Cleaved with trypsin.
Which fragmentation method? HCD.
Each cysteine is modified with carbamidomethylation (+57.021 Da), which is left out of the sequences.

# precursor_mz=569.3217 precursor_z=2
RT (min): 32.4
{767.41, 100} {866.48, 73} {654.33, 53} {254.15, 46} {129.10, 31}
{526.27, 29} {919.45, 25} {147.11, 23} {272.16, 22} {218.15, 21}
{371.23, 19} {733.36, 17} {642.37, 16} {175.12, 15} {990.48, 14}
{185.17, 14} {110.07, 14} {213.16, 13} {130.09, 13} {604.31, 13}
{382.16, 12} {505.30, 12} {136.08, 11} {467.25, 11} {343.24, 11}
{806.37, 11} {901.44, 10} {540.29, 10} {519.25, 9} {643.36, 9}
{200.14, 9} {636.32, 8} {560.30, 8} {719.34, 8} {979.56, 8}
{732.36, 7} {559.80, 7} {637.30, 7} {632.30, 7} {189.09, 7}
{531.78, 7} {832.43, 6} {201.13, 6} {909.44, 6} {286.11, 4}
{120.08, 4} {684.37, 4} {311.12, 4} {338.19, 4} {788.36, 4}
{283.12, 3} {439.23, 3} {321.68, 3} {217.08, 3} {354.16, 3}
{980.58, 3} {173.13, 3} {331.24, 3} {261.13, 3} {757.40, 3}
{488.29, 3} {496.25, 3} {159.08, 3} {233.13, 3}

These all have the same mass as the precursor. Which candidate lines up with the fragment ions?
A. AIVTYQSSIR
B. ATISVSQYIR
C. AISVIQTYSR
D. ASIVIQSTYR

The answer is ASIVIQSTYR, option D.

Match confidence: 0.99
Peak identities: 136.08 is imm Y, 159.08 is b_2+, 173.13 is SI-CO internal, 175.12 is y_1+, 185.17 is IV-CO internal, 189.09 is ST internal, 201.13 is SI internal, 213.16 is IV internal, 254.15 is b_3-H2O+, 272.16 is b_3+, 338.19 is y_2+, 343.24 is a_4+, 371.23 is b_4+, 439.23 is y_3+, 526.27 is y_4+, 636.32 is y_5-H2O+, 637.30 is y_5-NH3+, 654.33 is y_5+, 767.41 is y_6+, 866.48 is y_7+, 979.56 is y_8+